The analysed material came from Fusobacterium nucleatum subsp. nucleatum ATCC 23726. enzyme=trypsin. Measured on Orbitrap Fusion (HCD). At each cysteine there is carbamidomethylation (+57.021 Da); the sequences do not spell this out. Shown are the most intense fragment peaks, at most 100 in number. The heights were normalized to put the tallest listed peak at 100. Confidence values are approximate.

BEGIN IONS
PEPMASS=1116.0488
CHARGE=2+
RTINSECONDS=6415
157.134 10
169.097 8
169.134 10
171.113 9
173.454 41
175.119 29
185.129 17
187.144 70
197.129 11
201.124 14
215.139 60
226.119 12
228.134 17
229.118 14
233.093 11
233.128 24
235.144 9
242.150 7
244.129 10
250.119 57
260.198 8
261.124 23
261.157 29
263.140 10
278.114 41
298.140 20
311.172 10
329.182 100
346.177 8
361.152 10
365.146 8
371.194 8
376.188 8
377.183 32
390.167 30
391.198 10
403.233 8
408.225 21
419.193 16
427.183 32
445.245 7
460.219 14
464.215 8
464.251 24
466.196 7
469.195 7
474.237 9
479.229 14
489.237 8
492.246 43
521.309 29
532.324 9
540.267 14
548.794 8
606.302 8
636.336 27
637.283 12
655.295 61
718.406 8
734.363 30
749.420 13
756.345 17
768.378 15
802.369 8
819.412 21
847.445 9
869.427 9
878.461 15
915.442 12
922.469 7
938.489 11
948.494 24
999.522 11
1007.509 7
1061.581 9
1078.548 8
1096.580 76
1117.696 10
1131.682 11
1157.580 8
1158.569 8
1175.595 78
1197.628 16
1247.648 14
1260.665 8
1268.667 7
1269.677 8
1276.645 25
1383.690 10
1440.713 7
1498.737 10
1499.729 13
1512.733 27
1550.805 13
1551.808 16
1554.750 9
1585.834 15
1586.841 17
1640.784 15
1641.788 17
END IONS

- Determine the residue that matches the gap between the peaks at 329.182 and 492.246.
  A gap of 163.064 fits tyrosine (Y), residue mass 163.063.

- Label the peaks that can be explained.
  {"187.144": "a2", "197.129": "b2-H2O", "215.139": "b2", "244.129": "y2-NH3", "261.157": "y2", "298.140": "PAE internal", "311.172": "b3-H2O", "329.182": "b3", "365.146": "SNY internal", "376.188": "DLF internal", "377.183": "NYV internal", "391.198": "y3-NH3", "408.225": "y3", "427.183": "PAEE internal", "464.215": "NYVS internal", "464.251": "a4", "466.196": "SNYT internal", "474.237": "b4-H2O", "492.246": "b4", "521.309": "y4", "540.267": "PAEEL internal", "636.336": "y5", "655.295": "PAEELD internal", "749.420": "y6", "768.378": "y13-H2O 2+", "878.461": "y7", "1007.509": "y8", "1078.548": "y9", "1157.580": "y10-H2O", "1158.569": "y10-NH3", "1175.595": "y10", "1276.645": "y11", "1640.784": "y14", "1641.788": "y14 isotope"}

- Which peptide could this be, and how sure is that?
  TINYVSNYTPAEELDLFNK
Estimated probability: 0.99

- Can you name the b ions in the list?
  b2, b3 and b4.

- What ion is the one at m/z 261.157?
  Assignment for m/z 261.157: y2, i.e. the last 2 residues (NK), charge 1+.